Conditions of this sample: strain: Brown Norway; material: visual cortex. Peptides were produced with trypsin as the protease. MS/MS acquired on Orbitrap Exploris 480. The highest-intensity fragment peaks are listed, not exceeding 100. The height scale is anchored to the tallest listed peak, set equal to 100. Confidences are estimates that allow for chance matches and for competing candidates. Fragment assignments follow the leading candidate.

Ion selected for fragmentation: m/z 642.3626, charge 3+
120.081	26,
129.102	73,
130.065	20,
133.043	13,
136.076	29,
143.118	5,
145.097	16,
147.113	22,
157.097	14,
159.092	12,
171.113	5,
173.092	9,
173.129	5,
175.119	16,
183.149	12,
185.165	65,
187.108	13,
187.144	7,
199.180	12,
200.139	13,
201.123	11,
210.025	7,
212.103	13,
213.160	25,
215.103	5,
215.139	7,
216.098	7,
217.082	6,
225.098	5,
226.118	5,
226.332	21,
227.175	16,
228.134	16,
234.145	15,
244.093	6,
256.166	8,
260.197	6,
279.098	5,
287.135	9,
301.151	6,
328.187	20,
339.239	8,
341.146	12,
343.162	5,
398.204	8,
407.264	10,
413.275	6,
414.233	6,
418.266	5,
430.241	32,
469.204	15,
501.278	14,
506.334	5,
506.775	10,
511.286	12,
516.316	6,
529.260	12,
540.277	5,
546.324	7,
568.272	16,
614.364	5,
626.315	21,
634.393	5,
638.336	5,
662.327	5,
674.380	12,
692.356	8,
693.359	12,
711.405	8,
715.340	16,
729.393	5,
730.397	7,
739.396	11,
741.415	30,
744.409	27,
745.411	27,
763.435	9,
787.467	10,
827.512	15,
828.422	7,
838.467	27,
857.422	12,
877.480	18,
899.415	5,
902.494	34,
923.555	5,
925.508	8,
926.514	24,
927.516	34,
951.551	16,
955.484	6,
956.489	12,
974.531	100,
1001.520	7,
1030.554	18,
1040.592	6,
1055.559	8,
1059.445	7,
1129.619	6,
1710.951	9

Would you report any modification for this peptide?
No, there is none to report.

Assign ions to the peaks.
  974.531 y8
  129.102 y1-H2O
  185.165 a2
  430.241 y7-H2O++
  741.415 b7
  838.467 b8
  120.081 imm(F)
  213.160 b2
  147.113 y1
  328.187 b3
  877.480 y7
  568.272 internal-PNEQV
  951.551 b9
  715.340 internal-PNEQVF
  469.204 internal-PNEQ
  341.146 internal-PNE
  407.264 y3
  763.435 y6
  398.204 internal-KGDP
  301.151 internal-KGD
  260.197 y2
  414.233 internal-DIKG
  506.334 y4
  923.555 a9
  634.393 y5

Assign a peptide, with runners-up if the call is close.
LVDIKGDPIPNEQVFIK, secure, 99%
Likely also present: GVVQDLQQAISK/2 at m/z 643.36, with b2 157.097, y2 234.145, b3 256.166, y4 418.266, y5 546.324, y6 674.380, y7 787.467, y8 902.494, y9 1030.554, y10 1129.619